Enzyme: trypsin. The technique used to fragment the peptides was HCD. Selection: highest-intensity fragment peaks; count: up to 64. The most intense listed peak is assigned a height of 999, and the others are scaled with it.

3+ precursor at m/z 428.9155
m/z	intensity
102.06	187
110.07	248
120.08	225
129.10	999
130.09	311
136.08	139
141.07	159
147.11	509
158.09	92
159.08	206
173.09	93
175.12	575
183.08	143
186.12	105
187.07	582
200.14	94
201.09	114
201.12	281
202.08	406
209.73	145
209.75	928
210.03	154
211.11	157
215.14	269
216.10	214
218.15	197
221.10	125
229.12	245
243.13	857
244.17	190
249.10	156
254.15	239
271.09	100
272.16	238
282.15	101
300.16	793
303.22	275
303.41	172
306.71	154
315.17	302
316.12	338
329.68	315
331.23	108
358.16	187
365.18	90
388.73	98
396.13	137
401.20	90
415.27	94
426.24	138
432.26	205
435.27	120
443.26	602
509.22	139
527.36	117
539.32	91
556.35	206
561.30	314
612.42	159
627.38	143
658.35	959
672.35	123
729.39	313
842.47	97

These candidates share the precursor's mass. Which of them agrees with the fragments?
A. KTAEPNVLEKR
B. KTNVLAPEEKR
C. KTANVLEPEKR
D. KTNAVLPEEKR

B - KTNVLAPEEKR.

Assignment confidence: confident
Peak annotations: y1 at 175.12, y2 at 303.22, y3 at 432.26, y4 at 561.30, y5 at 658.35, y5^2 at 329.68, y6 at 729.39, y7 at 842.47, b4 at 443.26, b5 at 556.35, b6 at 627.38, y1-NH3 at 158.09, b4-NH3 at 426.24, b5-NH3 at 539.32, a4 at 415.27, internal-TNV at 315.17, E immonium at 102.06